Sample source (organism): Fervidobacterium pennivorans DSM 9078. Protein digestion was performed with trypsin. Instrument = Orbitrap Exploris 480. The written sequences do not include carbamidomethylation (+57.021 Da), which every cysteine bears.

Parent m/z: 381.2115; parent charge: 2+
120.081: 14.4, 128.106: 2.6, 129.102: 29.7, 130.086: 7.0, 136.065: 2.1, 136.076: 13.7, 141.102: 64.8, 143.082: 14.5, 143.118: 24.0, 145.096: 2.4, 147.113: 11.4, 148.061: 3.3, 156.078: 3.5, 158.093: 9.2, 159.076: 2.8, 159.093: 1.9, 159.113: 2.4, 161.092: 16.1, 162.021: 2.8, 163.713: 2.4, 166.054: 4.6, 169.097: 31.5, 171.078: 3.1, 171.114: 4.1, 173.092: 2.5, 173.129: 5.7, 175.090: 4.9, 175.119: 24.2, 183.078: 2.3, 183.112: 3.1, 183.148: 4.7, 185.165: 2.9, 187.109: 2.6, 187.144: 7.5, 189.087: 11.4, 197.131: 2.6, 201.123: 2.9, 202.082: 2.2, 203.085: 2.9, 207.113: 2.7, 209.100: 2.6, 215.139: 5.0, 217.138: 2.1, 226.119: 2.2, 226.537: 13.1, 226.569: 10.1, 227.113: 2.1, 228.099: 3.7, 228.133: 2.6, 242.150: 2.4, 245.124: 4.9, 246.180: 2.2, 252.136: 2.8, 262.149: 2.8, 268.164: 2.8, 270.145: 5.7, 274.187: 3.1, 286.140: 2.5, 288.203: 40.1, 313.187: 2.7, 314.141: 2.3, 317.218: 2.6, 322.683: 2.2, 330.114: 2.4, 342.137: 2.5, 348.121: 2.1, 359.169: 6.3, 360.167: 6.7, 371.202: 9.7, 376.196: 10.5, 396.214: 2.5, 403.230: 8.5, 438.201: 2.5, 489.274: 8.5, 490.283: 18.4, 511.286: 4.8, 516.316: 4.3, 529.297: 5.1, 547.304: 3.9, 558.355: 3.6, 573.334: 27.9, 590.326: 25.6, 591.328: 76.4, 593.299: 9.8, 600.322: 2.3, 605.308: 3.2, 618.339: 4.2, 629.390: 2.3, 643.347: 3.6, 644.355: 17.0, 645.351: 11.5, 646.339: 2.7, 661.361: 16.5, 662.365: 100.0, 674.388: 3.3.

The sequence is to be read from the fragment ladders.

The precursor sits at m/z 381.2115 with charge 2+, so the neutral mass is 760.408 Da.

With water plus a proton (19.018) as the starting point, the y ladder from the C-terminus reads:
y1 175.119: +156.101 = R
y2 288.203: +113.084 = L/I
y3 403.230: +115.027 = D
y4 516.316: +113.086 = L/I
y5 573.334: +57.018 = G
y6 674.388: +101.054 = T
The last y ion falls 87.03 short of MH+, which corresponds to S

Calculated mass 760.408 Da; matched peptide STGIDIR. The masses do not tell L from I, so that choice is not read from the ladders.

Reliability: 0.99
Peak identities:
* 158.093 = y1-NH3
* 161.092 = a2
* 171.078 = b2-H2O
* 175.119 = y1
* 189.087 = b2
* 228.099 = b3-H2O
* 288.203 = y2
* 403.230 = y3
* 516.316 = y4
* 573.334 = y5
* 674.388 = y6